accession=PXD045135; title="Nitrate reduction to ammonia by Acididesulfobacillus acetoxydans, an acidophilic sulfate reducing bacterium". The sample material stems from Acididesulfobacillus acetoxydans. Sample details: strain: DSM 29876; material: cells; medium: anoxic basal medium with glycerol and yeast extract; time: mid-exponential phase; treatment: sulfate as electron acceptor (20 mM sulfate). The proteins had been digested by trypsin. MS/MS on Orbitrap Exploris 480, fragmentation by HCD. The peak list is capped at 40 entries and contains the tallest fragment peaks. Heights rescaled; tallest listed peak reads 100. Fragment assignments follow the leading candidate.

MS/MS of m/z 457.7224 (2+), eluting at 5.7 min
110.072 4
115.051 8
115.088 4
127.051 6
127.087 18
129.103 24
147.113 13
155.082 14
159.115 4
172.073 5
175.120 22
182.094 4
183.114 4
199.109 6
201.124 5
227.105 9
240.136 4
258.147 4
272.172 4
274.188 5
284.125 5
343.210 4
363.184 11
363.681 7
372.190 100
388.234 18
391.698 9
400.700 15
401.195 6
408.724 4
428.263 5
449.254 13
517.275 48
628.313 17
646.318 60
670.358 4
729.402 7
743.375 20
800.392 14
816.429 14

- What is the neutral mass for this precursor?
  M = (m/z − 1.00728) × 2 = 913.430 Da.

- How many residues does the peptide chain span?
  9 amino acid residues.

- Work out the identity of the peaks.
  y1 +R 175.12 | y2 +V 274.19 | y3 +N 388.23 | y4 +E 517.28 | y5 +E 646.32 | y6 +P 743.38 | y6^2 372.19 | y7 +G 800.39 | y7^2 400.70 | b2 +GG 115.05 | b3 +G 172.07 | y5-18 628.31 | y6-18^2 363.18 | y6-17^2 363.68 | y7-18^2 391.70 | internal GP-28 127.09 | internal GP 155.08 | internal PE-28 199.11 | internal PE 227.11 | internal GPE 284.13

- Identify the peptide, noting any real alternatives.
  GGGPEENVR (very strong)